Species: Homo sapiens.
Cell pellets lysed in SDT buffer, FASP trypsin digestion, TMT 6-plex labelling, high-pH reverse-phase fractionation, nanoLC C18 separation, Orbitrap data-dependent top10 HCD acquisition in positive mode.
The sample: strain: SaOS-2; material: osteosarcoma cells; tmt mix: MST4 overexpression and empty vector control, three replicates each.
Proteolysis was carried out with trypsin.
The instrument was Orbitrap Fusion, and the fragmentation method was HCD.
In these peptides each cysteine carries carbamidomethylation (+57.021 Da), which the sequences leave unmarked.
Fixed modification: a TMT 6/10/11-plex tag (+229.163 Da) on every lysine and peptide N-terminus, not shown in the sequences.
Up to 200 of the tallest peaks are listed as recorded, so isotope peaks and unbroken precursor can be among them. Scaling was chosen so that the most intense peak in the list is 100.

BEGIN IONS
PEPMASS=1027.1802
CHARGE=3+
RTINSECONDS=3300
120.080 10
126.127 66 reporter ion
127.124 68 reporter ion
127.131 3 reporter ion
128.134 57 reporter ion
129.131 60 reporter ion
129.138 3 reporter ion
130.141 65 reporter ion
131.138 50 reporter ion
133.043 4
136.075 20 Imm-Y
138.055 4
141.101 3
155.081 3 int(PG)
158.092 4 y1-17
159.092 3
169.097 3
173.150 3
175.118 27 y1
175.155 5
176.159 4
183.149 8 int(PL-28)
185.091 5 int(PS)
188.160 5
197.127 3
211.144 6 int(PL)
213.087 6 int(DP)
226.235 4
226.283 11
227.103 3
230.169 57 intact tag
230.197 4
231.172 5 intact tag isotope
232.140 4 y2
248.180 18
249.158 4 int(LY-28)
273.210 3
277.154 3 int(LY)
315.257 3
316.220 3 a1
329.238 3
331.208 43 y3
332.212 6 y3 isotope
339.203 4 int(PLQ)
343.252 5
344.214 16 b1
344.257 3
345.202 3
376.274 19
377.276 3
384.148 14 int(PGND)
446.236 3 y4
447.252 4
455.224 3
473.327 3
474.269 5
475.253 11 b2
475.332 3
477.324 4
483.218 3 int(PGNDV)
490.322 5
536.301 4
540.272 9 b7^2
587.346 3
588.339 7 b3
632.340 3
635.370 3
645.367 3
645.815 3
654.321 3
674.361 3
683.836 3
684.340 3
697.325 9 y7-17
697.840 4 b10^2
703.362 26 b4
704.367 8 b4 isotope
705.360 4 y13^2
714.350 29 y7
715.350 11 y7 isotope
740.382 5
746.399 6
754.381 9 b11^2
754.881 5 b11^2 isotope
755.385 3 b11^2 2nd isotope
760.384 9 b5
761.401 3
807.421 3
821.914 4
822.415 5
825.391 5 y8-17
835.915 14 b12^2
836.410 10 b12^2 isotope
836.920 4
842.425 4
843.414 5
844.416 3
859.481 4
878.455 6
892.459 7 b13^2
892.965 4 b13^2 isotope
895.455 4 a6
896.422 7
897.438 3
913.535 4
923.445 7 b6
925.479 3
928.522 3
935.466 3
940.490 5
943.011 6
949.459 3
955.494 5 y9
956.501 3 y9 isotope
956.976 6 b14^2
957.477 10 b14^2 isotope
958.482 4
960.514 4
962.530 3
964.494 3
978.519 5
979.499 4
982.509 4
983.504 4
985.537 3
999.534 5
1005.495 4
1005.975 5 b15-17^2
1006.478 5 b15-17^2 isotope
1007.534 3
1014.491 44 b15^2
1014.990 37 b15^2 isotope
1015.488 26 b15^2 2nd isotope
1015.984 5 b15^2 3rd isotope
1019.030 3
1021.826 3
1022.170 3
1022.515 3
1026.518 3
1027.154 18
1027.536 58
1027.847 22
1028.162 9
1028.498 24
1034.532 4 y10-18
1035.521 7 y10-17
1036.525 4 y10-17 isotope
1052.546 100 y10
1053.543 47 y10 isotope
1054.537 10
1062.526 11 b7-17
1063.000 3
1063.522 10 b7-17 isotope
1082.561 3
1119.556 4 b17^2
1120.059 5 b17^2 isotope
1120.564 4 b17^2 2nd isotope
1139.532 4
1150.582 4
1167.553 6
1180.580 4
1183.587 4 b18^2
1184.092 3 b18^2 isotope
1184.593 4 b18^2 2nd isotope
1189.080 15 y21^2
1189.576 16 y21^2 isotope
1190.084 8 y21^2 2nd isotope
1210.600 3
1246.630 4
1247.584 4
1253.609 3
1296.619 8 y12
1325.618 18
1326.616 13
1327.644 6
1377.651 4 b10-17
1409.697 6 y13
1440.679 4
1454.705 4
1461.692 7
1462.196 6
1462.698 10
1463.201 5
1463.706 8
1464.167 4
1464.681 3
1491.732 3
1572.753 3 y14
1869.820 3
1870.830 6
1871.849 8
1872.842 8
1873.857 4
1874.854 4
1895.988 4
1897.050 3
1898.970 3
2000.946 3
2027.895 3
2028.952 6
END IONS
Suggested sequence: NMLDGYRPSMLYIEDPLQPGNDVGR
Confidence: 0.99
Modifications: only the fixed ones; Theoretical neutral mass: 3078.5106 Da; Error: +2.7 ppm; Cleavages seen: 20 of 24; From protein: Terminal nucleotidyltransferase 4B (TENT4B, Q8NDF8); Protein positions: 348-372; Taxon: Homo sapiens; Observed mass: 3078.519 Da; Order taken from the database: P8-M10, P19-N21